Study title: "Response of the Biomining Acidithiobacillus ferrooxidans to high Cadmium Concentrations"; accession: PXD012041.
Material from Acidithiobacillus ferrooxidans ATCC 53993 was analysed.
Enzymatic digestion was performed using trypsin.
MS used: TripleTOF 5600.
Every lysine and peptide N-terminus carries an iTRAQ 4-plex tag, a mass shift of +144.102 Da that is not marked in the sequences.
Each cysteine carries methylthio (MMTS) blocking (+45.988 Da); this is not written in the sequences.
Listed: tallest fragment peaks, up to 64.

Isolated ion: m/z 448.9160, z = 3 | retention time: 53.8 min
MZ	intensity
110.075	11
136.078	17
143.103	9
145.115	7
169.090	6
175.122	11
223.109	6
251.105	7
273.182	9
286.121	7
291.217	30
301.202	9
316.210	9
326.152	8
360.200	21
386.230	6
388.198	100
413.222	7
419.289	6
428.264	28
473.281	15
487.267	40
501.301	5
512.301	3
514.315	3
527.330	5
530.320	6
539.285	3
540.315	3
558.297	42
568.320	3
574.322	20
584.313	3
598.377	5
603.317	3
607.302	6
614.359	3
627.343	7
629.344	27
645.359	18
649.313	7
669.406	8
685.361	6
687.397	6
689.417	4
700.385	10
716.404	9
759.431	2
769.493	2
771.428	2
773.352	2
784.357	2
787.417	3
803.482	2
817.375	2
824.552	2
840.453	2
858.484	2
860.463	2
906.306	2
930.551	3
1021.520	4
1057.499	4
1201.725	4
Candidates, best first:
#1 GADVAAAATIGQR, 0.99
PTMs: only the fixed ones
Formula: C53[13C]3H97N18[15N]O19
Error: -1.3 ppm
Matched intensity: 51%
Backbone bonds with an ion: 9 of 12
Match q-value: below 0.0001
Protein: Large ribosomal subunit protein uL18 (rplR, B5ELZ5)
Location: 65-77
Taxon: Acidithiobacillus ferrooxidans
Neutral mass: 1343.726 Da
Ion assignments:
388.198 b3
558.297 b5
487.267 b4
629.344 b6
360.200 y3
574.322 y5
645.359 y6
473.281 y4
175.122 y1
700.385 b7
716.404 y7
840.453 y9-18
858.484 y9